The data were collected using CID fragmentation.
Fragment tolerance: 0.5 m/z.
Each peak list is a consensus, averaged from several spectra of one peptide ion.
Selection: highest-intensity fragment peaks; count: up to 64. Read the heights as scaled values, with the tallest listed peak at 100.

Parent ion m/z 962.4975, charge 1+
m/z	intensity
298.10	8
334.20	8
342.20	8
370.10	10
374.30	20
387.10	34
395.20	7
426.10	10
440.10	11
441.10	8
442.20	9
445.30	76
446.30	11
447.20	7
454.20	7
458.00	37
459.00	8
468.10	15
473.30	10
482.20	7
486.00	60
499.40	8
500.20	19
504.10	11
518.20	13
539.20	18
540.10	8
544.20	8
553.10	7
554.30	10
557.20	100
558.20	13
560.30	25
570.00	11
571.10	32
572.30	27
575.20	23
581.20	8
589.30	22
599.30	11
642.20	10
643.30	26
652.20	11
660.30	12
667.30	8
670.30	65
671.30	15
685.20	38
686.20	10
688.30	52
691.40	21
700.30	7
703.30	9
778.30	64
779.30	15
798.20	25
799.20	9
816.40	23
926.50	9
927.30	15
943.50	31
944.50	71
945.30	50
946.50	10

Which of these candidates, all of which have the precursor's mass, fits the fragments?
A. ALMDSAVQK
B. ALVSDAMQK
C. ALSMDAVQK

Candidate C. A count of matched b and y ions gives 7 for A, 5 for B and 9 for C.

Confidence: 99%
Assigned peaks:
y3: 374.30
y4: 445.30
y5: 560.30
y6: 691.40
y7: 778.30
b5: 518.20
b6: 589.30
b7: 688.30
b8: 816.40
b5-H2O: 500.20
b7-H2O: 670.30
precursor-H2O: 944.50
y4 13C: 446.30
b7-H2O 13C: 671.30
y7 13C: 779.30